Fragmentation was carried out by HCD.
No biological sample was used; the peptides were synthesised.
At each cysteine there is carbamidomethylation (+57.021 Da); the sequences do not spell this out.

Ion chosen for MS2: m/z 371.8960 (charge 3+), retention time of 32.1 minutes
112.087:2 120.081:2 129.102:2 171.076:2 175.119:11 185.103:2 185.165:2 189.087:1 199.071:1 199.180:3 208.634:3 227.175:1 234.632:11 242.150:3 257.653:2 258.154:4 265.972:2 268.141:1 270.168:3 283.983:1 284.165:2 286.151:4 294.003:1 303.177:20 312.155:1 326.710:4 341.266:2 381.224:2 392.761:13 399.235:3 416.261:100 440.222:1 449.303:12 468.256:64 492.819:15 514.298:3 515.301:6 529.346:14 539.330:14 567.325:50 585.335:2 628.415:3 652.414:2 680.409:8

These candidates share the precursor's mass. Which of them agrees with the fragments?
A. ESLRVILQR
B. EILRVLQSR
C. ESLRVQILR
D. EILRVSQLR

Choice A, ESLRVILQR. Ion types: b and y; matched: 10 for A, 2 for B, 7 for C and 4 for D.

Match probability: 99%
Fragment ions: y3 = 416.261 | b4-H2O = 468.256 | b5-H2O = 567.325 | y2 = 303.177 | y8++ = 492.819 | y4 = 529.346 | y6++ = 392.761 | y7++ = 449.303 | y1 = 175.119 | b4-H2O++ = 234.632 | b6-H2O = 680.409 | y2-NH3 = 286.151 | int(IL-CO) = 199.180 | y5 = 628.415 | y3++ = 208.634 | y3-NH3 = 399.235 | int(LQ) = 242.150 | b5 = 585.335 | immonium R-NH3 = 112.087 | b5-H2O++ = 284.165 | int(IL) = 227.175 | b2-H2O = 199.071 | a2 = 189.087 | b3-H2O = 312.155